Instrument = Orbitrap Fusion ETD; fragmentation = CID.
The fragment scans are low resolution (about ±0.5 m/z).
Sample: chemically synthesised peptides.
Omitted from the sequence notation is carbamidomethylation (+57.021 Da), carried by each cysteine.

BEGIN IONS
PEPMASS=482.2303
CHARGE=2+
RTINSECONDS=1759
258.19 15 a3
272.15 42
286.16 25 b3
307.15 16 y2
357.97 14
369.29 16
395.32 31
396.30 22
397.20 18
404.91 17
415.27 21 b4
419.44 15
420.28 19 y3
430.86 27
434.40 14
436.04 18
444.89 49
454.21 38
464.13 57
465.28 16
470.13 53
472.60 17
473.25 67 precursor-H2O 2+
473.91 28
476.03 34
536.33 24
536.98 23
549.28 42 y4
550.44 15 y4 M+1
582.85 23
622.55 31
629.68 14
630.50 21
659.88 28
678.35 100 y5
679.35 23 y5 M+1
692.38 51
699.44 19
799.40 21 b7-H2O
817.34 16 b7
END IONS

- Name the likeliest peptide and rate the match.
  DGLEELCK (prob. 0.99)

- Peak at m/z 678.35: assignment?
  The ion at m/z 678.35 is y5, corresponding to the last 5 residues (EELCK), charge 1+.